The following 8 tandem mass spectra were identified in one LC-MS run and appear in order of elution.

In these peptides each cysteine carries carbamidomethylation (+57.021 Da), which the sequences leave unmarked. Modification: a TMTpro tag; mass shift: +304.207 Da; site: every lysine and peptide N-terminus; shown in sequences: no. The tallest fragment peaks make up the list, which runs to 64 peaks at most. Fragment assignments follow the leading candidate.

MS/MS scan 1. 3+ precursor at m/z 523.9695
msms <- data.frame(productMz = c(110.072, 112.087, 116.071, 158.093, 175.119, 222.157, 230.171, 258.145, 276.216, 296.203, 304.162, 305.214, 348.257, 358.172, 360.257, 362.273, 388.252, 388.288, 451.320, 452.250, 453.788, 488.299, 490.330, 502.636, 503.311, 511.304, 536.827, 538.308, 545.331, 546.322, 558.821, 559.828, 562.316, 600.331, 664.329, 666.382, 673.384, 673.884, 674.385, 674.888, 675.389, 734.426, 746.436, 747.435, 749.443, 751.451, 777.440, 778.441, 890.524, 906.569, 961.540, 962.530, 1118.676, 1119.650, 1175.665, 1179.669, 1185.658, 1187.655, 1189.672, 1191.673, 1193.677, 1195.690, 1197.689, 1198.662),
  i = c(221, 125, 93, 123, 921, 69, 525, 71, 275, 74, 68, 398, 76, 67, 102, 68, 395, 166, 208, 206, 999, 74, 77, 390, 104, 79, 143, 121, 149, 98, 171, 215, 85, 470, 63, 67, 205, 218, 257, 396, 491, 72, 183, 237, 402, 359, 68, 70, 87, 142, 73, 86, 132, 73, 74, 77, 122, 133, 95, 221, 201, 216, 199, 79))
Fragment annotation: {"175.119": "y1", "304.162": "y2", "906.569": "y5", "453.788": "y5²⁺", "511.304": "y6²⁺", "559.828": "y7²⁺", "452.250": "b1", "664.329": "b3", "158.093": "y1-NH3", "600.331": "b3-CH4SO", "502.636": "precursor-CH4SO³⁺", "112.087": "imm(R-NH3)", "305.214": "tag ion"}
Assignment: M(+15.99)PN(+0.98)GKLER
Chance of being right: 0.99
Chemical formula: C55[13C]14H118N14[15N]4O20S

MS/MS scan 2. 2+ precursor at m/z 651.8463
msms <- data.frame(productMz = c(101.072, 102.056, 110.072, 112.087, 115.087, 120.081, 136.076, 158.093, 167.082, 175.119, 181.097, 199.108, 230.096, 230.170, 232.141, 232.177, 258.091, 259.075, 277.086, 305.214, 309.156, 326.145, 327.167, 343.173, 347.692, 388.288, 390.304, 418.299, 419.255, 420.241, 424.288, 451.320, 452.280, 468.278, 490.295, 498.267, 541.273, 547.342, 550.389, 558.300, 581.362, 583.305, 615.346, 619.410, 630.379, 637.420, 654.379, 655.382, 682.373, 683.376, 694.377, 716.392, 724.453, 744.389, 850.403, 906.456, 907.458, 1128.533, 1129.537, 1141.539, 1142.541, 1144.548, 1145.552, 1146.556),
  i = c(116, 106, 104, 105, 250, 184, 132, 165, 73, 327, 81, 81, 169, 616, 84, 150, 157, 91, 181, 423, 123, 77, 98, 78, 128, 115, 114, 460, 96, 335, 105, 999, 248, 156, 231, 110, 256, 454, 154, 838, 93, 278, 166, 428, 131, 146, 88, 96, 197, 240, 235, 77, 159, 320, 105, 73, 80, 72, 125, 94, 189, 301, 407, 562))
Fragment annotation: {"175.119": "y1", "232.141": "y2", "558.300": "y5", "850.403": "y7", "452.280": "b1", "615.346": "b2", "744.389": "b3", "158.093": "y1-NH3", "343.173": "y3-NH3", "541.273": "y5-NH3", "424.288": "a1", "716.392": "a3", "309.156": "int(PTQ-H2O)", "327.167": "int(PTQ)", "101.072": "imm(Q)", "102.056": "imm(E)", "112.087": "imm(R-NH3)", "120.081": "imm(F)", "136.076": "imm(Y)", "305.214": "tag ion"}
Assignment: FYEPTQGR via the M+1 peak
Chance of being right: 0.95
Chemical formula: C53[13C]7H89N13[15N]2O17

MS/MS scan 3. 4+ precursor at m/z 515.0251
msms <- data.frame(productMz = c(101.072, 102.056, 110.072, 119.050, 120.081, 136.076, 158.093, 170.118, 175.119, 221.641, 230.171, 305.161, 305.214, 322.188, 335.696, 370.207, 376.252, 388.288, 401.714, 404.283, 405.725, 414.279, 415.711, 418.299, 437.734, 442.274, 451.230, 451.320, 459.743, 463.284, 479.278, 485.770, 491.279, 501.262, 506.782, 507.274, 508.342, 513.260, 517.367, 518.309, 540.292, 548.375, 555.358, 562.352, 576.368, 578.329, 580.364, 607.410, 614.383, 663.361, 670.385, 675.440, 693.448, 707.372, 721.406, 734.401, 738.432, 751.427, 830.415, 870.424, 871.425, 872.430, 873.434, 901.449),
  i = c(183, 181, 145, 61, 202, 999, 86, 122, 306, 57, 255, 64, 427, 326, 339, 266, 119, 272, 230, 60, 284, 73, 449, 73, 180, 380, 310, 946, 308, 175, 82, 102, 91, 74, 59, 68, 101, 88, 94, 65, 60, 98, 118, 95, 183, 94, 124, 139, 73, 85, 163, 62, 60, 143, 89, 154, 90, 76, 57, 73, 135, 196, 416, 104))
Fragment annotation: {"451.320": "y1", "580.364": "y2", "751.427": "y4", "442.274": "b1", "221.641": "b1²⁺", "555.358": "b2", "670.385": "b3", "335.696": "b3²⁺", "830.415": "b4", "415.711": "b4²⁺", "901.449": "b5", "451.230": "b5²⁺", "562.352": "y2-H2O", "734.401": "y4-NH3", "414.279": "a1", "101.072": "imm(Q)", "102.056": "imm(E)", "110.072": "imm(H)", "136.076": "imm(Y)", "305.214": "tag ion"}
Assignment: HIDCAQIYGNEK via the M+1 peak
Chance of being right: 0.98
Chemical formula: C77[13C]14H144N20[15N]4O27S

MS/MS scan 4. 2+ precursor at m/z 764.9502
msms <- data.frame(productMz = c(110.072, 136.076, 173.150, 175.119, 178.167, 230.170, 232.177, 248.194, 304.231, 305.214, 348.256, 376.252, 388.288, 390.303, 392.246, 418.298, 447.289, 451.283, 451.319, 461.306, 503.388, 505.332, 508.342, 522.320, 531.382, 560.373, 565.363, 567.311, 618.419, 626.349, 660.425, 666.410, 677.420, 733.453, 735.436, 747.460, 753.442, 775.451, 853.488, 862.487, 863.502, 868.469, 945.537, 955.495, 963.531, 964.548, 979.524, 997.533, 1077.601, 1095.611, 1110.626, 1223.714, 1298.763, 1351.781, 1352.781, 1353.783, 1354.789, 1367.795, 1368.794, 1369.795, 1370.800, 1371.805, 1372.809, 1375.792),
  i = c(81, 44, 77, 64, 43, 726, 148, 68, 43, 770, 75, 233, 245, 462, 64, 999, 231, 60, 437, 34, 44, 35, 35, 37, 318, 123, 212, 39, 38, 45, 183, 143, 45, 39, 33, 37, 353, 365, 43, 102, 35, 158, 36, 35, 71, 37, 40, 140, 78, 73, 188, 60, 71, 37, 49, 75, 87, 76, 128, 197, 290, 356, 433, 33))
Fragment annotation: {"451.319": "y1", "565.363": "y2", "666.410": "y3", "753.442": "y4", "868.469": "y5", "418.298": "b1", "531.382": "b2", "660.425": "b3", "775.451": "b4", "862.487": "b5", "963.531": "b6", "735.436": "y4-H2O", "390.303": "a1", "503.388": "a2", "747.460": "a4", "305.214": "tag ion"}
Assignment: IIEDSTNK via the M+1 peak
Chance of being right: 0.99
Chemical formula: C54[13C]14H116N12[15N]4O22

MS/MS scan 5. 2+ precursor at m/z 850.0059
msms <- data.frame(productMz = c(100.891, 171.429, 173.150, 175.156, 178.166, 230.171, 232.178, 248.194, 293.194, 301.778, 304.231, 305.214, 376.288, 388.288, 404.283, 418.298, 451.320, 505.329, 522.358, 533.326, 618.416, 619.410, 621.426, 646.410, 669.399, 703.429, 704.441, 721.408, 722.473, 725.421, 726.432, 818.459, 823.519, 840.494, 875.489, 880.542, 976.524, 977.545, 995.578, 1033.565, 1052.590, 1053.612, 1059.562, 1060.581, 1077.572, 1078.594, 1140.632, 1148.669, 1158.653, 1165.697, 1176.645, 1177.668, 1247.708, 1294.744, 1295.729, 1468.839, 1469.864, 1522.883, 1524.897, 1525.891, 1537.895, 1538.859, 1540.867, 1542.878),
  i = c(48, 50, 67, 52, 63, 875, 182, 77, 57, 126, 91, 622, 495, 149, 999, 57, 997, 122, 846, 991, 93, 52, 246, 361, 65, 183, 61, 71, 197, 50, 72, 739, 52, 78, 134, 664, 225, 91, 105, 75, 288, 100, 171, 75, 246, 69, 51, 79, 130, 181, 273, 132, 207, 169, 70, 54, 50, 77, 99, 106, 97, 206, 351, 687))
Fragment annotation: {"451.320": "y1", "522.358": "y2", "621.426": "y3", "722.473": "y4", "823.519": "y5", "880.542": "y6", "995.578": "y7", "1052.590": "y8", "404.283": "b1", "533.326": "b2", "646.410": "b3", "703.429": "b4", "818.459": "b5", "976.524": "b7", "1077.572": "b8", "1176.645": "b9", "1059.562": "b8-H2O", "376.288": "a1", "505.329": "a2", "618.416": "a3", "840.494": "precursor-H2O²⁺", "305.214": "tag ion"}
Assignment: VELGDGTTVAK via the M+1 peak
Chance of being right: 0.99
Chemical formula: C62[13C]14H130N14[15N]4O24

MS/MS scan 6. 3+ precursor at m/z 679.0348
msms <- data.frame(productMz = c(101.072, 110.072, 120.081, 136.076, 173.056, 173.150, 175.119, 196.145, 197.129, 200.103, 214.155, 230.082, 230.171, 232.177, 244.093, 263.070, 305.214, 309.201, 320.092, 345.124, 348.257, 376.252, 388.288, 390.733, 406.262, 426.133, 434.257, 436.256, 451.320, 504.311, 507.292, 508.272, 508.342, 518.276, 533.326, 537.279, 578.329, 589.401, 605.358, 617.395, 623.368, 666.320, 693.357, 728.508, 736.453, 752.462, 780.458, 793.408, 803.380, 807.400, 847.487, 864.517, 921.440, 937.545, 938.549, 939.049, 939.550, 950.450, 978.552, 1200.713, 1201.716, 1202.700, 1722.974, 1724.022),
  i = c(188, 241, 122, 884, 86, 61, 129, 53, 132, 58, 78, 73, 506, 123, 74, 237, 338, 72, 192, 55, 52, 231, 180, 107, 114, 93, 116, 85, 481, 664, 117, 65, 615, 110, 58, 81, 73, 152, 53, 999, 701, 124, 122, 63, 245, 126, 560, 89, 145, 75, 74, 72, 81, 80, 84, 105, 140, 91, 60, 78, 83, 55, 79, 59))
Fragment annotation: {"451.320": "y1", "508.342": "y2", "623.368": "y3", "736.453": "y4", "864.517": "y5", "376.252": "b1", "504.311": "b2", "617.395": "b3", "780.458": "b4", "605.358": "y3-H2O", "847.487": "y5-NH3", "348.257": "a1", "589.401": "a3", "752.462": "a4", "173.056": "int(DG)", "200.103": "int(AQ)", "244.093": "int(DGA)", "263.070": "int(M(+15.99)D)", "320.092": "int(M(+15.99)DG)", "426.133": "int(YM(+15.99)D)", "101.072": "imm(Q)", "136.076": "imm(Y)", "305.214": "tag ion"}
Assignment: AQLYM(+15.99)DGAQIDGK via the M+1 peak
Chance of being right: 0.99
Chemical formula: C76[13C]14H146N18[15N]4O28S

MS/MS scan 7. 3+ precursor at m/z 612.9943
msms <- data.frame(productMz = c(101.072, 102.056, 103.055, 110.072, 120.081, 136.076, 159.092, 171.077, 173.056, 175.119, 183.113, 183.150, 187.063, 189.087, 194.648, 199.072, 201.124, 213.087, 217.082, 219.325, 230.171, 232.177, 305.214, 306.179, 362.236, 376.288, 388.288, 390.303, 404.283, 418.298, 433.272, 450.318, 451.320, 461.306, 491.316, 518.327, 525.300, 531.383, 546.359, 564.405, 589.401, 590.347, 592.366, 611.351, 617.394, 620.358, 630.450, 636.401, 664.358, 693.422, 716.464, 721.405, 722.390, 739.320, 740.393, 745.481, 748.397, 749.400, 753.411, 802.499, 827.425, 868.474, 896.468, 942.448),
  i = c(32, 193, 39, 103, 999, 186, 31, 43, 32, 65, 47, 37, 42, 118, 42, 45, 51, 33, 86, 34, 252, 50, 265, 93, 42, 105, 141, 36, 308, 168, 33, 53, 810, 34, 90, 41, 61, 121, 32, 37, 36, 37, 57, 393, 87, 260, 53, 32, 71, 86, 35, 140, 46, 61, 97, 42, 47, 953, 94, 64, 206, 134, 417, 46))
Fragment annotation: {"451.320": "y1", "611.351": "y2", "306.179": "y2²⁺", "740.393": "y3", "827.425": "y4", "404.283": "b1", "491.316": "b2", "620.358": "b3", "749.400": "b4", "896.468": "b5", "376.288": "a1", "592.366": "a3", "721.405": "a4", "868.474": "a5", "183.113": "int(IS-H2O)", "189.087": "int(SE-CO)", "199.072": "int(SE-H2O)", "201.124": "int(IS)", "217.082": "int(SE)", "102.056": "imm(E)", "120.081": "imm(F)", "305.214": "tag ion"}
Assignment: VSEEFISECK via the M+1 peak
Chance of being right: 0.99
Chemical formula: C68[13C]14H132N14[15N]4O26S

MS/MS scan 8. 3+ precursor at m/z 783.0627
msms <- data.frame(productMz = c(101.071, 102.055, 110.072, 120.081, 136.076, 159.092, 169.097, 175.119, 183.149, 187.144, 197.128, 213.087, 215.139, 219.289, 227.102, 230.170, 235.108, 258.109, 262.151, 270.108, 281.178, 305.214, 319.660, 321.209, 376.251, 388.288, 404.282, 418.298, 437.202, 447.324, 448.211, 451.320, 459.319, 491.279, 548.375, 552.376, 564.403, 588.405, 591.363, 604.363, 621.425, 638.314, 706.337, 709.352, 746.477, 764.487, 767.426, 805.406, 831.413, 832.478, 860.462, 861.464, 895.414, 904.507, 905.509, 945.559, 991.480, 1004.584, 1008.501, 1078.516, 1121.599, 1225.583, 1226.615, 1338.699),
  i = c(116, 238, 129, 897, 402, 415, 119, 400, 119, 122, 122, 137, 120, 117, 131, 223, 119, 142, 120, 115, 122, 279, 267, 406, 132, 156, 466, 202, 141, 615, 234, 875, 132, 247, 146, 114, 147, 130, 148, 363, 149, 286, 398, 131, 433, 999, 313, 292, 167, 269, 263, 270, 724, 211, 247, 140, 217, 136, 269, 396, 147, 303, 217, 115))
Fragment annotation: {"175.119": "y1", "262.151": "y2", "706.337": "y6", "805.406": "y7", "991.480": "y8", "1078.516": "y9", "1225.583": "y10", "376.251": "b1", "491.279": "b2", "638.314": "b3", "709.352": "b4", "895.414": "b6", "1008.501": "b7", "831.413": "b6-CH4SO", "258.109": "int(AEG)", "102.055": "imm(E)", "120.081": "imm(F)", "159.092": "imm(W)", "305.214": "tag ion"}
Assignment: ADM(+15.99)AEGLLFSWVSEEVSR via the M+1 peak
Chance of being right: 0.99
Chemical formula: C97[13C]7H161N23[15N]2O34S

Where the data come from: The analysed material came from Arabidopsis thaliana. Sample details: material: seedlings; medium: MS solid medium. Peptides were generated by digestion with trypsin. Note that the data were acquired on Q Exactive HF with HCD fragmentation.